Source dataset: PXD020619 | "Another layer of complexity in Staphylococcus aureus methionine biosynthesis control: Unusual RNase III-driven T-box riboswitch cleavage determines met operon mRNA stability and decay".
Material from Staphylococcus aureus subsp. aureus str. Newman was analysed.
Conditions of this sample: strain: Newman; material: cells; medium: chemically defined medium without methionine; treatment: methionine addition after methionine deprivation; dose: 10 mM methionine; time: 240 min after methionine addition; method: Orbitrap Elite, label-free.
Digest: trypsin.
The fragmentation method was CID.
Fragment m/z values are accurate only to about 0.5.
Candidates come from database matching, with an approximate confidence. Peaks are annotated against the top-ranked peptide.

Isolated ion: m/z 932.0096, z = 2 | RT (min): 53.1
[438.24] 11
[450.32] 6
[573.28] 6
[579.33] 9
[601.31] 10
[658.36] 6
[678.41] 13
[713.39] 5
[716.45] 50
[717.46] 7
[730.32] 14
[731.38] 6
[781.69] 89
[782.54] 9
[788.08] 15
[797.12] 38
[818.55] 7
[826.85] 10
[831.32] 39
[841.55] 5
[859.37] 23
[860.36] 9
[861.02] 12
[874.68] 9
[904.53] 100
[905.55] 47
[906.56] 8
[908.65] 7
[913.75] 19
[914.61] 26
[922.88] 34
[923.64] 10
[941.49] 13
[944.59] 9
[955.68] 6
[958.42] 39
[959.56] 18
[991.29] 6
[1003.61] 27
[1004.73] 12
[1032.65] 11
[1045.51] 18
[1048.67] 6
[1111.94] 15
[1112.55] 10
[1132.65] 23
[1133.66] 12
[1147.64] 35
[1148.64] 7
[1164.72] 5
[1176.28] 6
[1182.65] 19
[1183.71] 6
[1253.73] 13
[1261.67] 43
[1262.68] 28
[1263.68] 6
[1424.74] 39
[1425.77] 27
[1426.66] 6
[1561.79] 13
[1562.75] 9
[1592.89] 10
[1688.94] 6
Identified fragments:
716.45,y8
831.32,y9 +N[Deamidated]
944.59,y10 +L
1045.51,y11 +T
1182.65,y12 +H
1253.73,y13 +A
1592.89,y16 +PEL
797.12,y16^2
861.02,y17^2 +K
818.55,b8
1032.65,b10 +TL
1147.64,b11 +N[Deamidated]
1688.94,b18
1164.72,y12-H2O
788.08,y16-H2O^2
922.88,precursor-H2O^2
717.46,y8+i
1148.64,b11+i
1183.71,y12+i
Proposed peptides:
#1 AAKPELAHTLN[Deamidated]GSGLAVGR, near certain, 98%
Molecular formula: C80H135N25O26; Theoretical neutral mass: 1862.0010 Da; Intensity explained: 29%; Bond coverage: 9 of 18; Taxon: Staphylococcus aureus; Measured neutral mass: 1862.005 Da; Order not fixed by the main ion series: P4-L6, G12-G18